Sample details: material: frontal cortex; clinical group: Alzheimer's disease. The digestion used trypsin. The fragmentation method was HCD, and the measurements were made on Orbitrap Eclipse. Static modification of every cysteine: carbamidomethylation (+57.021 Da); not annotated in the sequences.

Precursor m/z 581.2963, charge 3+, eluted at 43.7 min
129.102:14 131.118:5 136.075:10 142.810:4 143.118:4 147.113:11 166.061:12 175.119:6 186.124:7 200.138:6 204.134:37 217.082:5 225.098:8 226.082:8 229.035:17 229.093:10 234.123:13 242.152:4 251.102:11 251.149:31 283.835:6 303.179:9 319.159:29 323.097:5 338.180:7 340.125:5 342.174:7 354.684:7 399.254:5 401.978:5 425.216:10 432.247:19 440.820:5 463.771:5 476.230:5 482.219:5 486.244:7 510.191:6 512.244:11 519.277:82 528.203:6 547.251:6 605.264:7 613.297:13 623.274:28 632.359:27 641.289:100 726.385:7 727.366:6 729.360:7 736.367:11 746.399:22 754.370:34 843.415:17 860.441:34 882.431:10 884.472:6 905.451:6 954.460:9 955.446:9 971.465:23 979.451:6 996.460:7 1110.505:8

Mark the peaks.
y1 147.113 | y2 204.134 | y3 319.159 | y4 432.247 | y5 519.277 | y6 632.359 | y7 746.399 | y8 860.441 | b2 251.149 | b3 338.180 | b4 425.216 | b5 512.244 | b6 641.289 | b7 754.370 | b8 882.431 | b9 996.460 | b10 1110.505 | y1-H2O 129.102 | y2-H2O 186.124 | y8-NH3 843.415 | y9-NH3 971.465 | y9-NH3^2 486.244 | b6-H2O 623.274 | b7-H2O 736.367 | b9-NH3 979.451 | b10-NH3^2 547.251 | internal SE 217.082 | internal HS 225.098 | internal NN 229.093 | internal NNI 342.174

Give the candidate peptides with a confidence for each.
IHSSSEIQNNISLN(deam)GK
Certainty: confident, 99%